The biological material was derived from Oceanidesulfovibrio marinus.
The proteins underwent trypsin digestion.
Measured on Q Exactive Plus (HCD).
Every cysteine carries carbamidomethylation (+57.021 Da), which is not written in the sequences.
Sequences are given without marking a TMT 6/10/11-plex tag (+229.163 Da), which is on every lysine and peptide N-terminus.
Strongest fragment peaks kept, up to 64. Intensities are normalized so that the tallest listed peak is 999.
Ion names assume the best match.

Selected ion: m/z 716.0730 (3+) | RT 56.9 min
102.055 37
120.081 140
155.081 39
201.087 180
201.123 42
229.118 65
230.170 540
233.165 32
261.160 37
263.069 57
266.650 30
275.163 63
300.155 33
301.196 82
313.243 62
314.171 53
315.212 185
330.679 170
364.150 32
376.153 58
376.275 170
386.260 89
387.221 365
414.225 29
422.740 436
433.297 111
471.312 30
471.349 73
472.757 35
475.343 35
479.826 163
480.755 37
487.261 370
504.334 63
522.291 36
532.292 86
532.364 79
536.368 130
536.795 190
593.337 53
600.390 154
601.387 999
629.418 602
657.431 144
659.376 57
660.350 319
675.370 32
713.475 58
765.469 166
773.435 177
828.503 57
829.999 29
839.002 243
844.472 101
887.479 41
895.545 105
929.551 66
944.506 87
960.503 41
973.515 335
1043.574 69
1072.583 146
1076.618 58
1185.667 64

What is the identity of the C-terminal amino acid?
Lysine, i.e. K.

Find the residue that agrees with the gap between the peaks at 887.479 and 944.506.
The residue mass of glycine (G) is 57.021, which matches the gap of 57.027.

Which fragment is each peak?
- 230.170: cleaved tag
- 315.212: y4++
- 376.153: internal LDM[Oxidation]
- 376.275: y1
- 471.312: b3
- 475.343: y2
- 487.261: y7-NH3++
- 532.364: y3
- 593.337: y9-NH3++
- 629.418: y4
- 659.376: b5
- 887.479: b7
- 944.506: b8
- 973.515: y7-NH3
- 1043.574: b9
- 1185.667: y9-NH3

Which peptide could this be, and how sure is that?
1. AGIGMLDGVLDM[Oxidation]VPGVK	0.99
Probably co-isolated: SSQQLAEVLFTDLELKPAGK [z=4] - y2 433.297, y3 504.334, b3 532.292, y4 601.387, b4 660.350, b5 773.435, b6 844.472, b8 1072.583